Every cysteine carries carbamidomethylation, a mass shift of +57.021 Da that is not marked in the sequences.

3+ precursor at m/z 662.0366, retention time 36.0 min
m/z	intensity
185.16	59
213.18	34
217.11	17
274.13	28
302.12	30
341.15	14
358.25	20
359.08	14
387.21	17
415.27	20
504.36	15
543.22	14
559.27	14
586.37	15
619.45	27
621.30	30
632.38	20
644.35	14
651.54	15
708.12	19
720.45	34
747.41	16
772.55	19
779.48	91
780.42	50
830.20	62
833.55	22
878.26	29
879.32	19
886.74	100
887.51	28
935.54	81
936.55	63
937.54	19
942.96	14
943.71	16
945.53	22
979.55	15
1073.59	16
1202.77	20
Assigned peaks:
y5 559.27
y7++ 387.21
y9 945.53
y10 1073.59
y11 1202.77
y12++ 651.54
y13++ 708.12
y14++ 772.55
y15++ 830.20
y16++ 886.74
y17++ 942.96
b2 213.18
a2 185.16
ID: VLIDELVEKGDLTVQQGK
P(correct): 99%
PTMs: none
Elemental formula: C87H150N22O30
Calculated monoisotopic mass: 1983.0888 Da
Bonds covered: 11 of 17
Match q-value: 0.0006
Order not shown by the fragments: G10-D11, L12-T13, V14-K18

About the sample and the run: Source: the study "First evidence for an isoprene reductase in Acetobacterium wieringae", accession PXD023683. Experimental condition: organism: enrichment culture (Acetobacterium wieringae and Comamonas sp.); material: cells; medium: H2/bicarbonate minimal medium; treatment: isoprene; time: 10 days. The protein sample was treated with trypsin for digestion. Fragment spectra were generated by HCD and measured on Orbitrap Fusion Lumos. The fragment scans are low resolution (about ±0.5 m/z).